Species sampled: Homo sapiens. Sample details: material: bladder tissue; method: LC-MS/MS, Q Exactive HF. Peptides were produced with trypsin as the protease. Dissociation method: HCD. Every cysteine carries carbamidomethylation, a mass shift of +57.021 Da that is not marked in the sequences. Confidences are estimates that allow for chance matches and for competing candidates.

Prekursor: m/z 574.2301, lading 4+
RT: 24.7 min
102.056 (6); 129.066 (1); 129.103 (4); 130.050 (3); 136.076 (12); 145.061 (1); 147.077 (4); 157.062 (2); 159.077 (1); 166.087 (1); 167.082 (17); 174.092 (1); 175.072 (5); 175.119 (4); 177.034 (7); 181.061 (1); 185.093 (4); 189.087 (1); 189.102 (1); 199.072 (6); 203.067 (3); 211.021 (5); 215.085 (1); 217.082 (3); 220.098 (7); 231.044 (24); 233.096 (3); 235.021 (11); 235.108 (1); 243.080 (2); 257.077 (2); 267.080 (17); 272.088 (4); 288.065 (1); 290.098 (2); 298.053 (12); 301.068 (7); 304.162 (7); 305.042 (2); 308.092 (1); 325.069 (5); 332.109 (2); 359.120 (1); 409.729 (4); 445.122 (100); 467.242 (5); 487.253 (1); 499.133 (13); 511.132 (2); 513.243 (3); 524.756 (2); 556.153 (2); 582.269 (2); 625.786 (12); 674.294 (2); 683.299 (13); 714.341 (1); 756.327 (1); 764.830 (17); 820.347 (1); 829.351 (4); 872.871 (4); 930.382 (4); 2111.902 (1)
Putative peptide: EMSSDSEYDSDDDRTKEER, probability 99%
Chemical formula: C88H136N26O44S; Source protein: Eukaryotic translation initiation factor 5B (EIF5B, O60841); Residues whose order the peaks leave open: E1-S4, R14-E17
Explained peaks:
175.12  y1+
304.16  y2+
409.73  y6++
467.24  y7++
524.76  y8++
582.27  y9++
625.79  y10++
683.30  y11++
764.83  y12++
829.35  y13++
872.87  y14++
930.38  y15++
674.29  y11-H2O++
820.35  y13-H2O++
243.08  b2-H2O+
102.06  a1+
233.10  a2+
272.09  internal SSD-H2O
290.10  internal SSD
332.11  internal DSE
136.08  imm. Y